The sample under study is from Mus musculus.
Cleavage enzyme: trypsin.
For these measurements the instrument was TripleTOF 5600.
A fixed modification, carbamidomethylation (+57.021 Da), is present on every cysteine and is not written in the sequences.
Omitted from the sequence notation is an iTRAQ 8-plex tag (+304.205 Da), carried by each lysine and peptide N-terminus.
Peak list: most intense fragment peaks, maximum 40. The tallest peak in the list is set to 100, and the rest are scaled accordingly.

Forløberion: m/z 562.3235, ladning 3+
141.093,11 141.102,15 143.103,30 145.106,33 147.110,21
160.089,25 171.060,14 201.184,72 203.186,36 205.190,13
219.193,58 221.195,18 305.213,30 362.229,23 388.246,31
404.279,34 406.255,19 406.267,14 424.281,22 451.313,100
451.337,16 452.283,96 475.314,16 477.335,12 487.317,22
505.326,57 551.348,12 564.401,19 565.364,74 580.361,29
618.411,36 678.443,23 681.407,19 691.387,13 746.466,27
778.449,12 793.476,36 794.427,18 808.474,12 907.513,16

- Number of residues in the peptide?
  It has 9 residues.

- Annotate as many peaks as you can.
  451.31 y1, 564.40 y2, 808.47 y4, 406.26 b1, 505.33 b2, 618.41 b3, 746.47 b4, 487.32 b2-H2O, 477.34 a2, 305.21 intact tag

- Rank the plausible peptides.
  TVLQMDELK
Match probability: 90%
Probable second peptide in the scan: FLIDNPTEK (3+, m/z 562.33): 565.36 b2, 580.36 y2, 678.44 b3, 681.41 y3, 793.48 b4, 907.51 b5